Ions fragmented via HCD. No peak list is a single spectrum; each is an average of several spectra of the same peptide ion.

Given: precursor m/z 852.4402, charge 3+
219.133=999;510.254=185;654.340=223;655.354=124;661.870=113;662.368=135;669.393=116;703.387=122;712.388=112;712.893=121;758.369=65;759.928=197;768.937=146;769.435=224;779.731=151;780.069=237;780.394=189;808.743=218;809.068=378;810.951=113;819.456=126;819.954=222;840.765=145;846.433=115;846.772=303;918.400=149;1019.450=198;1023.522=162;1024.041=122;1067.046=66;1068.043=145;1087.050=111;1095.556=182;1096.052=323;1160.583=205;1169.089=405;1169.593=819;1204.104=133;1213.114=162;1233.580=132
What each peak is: 219.133 is y2; 1169.593 is b22 2+ M+1; 1169.089 is b22 2+; 1096.052 is b21 2+ M+1; 846.772 is parent-H2O 3+ M+1; 769.435 is b15 2+ M+1; 654.340 is b7; 819.954 is b16 2+ M+1; 1160.583 is b22-NH3 2+; 1019.450 is y9; 759.928 is b15-H2O 2+; 510.254 is y5; 1095.556 is b21 2+; 1023.522 is b19 2+; 918.400 is y8; 768.937 is b15 2+; 662.368 is b13 2+ M+1; 1233.580 is y11; 819.456 is b16 2+; 655.354 is b7 M+1; 703.387 is b14-H2O 2+; 712.893 is b14 2+ M+1; 846.433 is parent-H2O 3+; 661.870 is b13 2+; 810.951 is b16-NH3 2+; 712.388 is b14 2+; 1087.050 is b21-NH3 2+; 1067.046 is b20 2+; 758.369 is y7
Match: ESGPALVKPTQTLTLTC[+57.0215]TFSGFSL - high, 90%
Modifications: carbamidomethylation on C17; Calculated monoisotopic mass: 2554.2989 Da; Bond coverage: 10 of 23; Residues whose order the peaks leave open: E1-V7, K8-L13, T18-F19, S23-L24